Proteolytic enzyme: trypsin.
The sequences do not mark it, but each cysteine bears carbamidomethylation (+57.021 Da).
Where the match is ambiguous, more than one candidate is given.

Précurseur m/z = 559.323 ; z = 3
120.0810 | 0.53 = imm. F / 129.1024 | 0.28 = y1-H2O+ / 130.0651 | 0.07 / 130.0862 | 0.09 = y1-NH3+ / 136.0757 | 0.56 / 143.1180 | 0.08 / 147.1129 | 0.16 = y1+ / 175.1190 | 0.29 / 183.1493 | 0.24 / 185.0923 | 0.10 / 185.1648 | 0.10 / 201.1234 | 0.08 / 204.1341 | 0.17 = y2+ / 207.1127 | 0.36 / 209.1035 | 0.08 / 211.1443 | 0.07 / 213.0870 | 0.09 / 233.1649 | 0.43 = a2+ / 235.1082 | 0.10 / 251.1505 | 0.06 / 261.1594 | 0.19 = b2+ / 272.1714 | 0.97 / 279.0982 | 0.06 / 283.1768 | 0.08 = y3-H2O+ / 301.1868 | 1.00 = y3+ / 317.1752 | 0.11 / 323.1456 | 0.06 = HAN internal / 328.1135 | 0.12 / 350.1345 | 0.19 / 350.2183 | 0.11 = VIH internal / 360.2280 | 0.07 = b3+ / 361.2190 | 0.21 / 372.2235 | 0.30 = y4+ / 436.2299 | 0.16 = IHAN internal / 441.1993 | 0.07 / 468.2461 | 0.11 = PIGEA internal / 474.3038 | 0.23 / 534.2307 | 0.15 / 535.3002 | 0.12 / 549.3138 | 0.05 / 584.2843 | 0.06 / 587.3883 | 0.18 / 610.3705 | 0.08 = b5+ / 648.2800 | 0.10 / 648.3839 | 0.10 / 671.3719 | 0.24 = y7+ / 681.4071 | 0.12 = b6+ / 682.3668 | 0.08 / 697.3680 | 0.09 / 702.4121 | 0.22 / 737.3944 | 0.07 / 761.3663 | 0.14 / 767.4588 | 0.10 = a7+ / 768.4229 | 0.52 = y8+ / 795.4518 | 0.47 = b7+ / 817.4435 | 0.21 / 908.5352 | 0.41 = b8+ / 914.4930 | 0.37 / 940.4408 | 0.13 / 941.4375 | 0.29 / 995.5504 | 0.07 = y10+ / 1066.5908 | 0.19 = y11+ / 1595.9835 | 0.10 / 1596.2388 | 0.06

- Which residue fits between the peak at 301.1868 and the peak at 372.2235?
  Subtraction gives 71.0367, which matches the residue mass of alanine (A) (71.0371).

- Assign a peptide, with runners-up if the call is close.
  LFVIHANLPIGEAPGK, 0.99

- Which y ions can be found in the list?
  y1, y2, y3, y4, y7, y8, y10 and y11.